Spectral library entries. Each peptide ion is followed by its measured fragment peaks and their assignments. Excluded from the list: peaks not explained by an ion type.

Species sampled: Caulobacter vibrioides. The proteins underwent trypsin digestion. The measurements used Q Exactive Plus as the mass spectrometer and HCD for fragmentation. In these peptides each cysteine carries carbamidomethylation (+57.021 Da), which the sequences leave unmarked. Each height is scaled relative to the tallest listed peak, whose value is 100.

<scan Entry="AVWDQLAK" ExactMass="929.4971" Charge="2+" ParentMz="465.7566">
<Mz>72.082 84.045 84.081 86.097 101.072 129.102 143.118 147.112 159.091 171.113 218.150 430.168 574.322 760.400</Mz>
<int>56 9 6 40 8 7 100 7 27 20 5 5 6 28</int>
<ann>"immonium V" "immonium Q-NH3" "immonium K-NH3" "immonium L/I" "immonium Q" "y1-H2O" "a2" "y1" "immonium W" "b2" "y2" "int. WDQ" "y5" "y6"</ann>
</scan>
Confidence: 0.98

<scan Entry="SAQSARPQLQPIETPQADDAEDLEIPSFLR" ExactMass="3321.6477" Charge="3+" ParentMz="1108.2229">
<Mz>340.184 412.183 527.208 582.809 601.305 619.357 732.438 861.484 908.435 939.492 974.566 1039.562 1067.560 1089.601 1192.563 1218.634 1277.699 1289.673 1406.731 1507.771 1509.785 1519.721 1590.780 1815.895</Mz>
<int>19 9 7 6 18 100 26 8 24 10 19 8 88 11 9 9 10 10 34 57 17 25 17 50</int>
<ann>"int. PIE" "int. PQAD" "int. PQADD" "b11++" "b6" "y5" "y6" "y7" "y16++" "b9" "y8" "a10" "b10" "y9" "y21++" "y10" "b12" "y11" "b13" "b14" "y27-H2O++" "y13" "y14" "y16"</ann>
</scan>
Confidence: 0.99

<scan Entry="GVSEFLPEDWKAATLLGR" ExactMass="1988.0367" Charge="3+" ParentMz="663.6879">
<Mz>157.097 159.091 189.087 217.082 227.103 244.130 342.129 346.138 364.151 559.357 630.391 678.868 701.433 735.409 735.905 808.939 829.514 1015.605 1130.644 1356.724</Mz>
<int>30 5 18 39 7 4 21 6 38 15 19 100 36 7 9 16 12 18 6 38</int>
<ann>"b2" "immonium W" "int. SE-CO" "int. SE" "int. PE" "b3" "int. PED" "int. SEF-H2O" "int. SEF" "y5" "y6" "y12++" "y7" "y13++" "y13++ 13C" "y14++" "y8" "y9" "y10" "y12"</ann>
</scan>
Confidence: 0.99

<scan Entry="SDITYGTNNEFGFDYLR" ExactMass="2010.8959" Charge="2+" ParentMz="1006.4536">
<Mz>175.119 203.067 316.150 399.188 417.200 451.263 770.382 917.439 1274.565 1432.653 1595.708 1696.748</Mz>
<int>14 14 16 26 26 27 45 22 21 100 46 22</int>
<ann>"y1" "b2" "b3" "b4-H2O" "b4" "y3" "y6" "y7" "y10" "y12" "y13" "y14"</ann>
</scan>
Confidence: 0.99

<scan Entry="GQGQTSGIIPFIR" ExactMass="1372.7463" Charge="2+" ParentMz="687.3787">
<Mz>101.071 120.081 158.092 169.061 175.119 186.087 532.324 815.510 902.547 1003.579 1188.662</Mz>
<int>31 33 26 46 77 91 100 91 91 79 37</int>
<ann>"immonium Q" "immonium F" "a2" "b2-NH3" "y1" "b2" "y4" "y7" "y8" "y9" "y11"</ann>
</scan>
Confidence: 0.99